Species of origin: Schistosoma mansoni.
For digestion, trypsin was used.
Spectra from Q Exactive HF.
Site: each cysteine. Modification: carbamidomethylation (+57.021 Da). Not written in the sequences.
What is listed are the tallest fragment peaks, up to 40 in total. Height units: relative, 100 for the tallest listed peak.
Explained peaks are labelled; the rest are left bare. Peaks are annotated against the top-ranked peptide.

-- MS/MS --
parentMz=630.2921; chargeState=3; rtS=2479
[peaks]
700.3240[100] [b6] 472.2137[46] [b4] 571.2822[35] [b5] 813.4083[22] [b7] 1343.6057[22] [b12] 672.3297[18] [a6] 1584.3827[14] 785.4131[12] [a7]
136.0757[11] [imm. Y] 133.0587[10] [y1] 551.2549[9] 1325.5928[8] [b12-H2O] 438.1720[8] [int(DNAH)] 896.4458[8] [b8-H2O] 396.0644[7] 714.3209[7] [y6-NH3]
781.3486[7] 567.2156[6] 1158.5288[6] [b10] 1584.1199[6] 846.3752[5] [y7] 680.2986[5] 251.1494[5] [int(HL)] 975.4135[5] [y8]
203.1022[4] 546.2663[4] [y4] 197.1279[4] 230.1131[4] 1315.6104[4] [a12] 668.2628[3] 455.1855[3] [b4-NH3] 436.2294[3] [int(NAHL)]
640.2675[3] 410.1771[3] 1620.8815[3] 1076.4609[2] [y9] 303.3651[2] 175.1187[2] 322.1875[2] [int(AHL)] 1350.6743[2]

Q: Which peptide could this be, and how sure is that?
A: {"RAEDVELTEDNAHLYN": "secure"}

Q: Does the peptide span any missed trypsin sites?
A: Missed sites: 1, after R1.

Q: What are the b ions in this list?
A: b4, b5, b6, b7, b10 and b12.

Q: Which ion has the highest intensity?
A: For m/z 700.3240, the assignment is b6: the first 6 residues (RAEDVE), charge 1+.

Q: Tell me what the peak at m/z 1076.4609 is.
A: Ion y9 is the peak at m/z 1076.4609: the last 9 residues (TEDNAHLYN), charge 1+.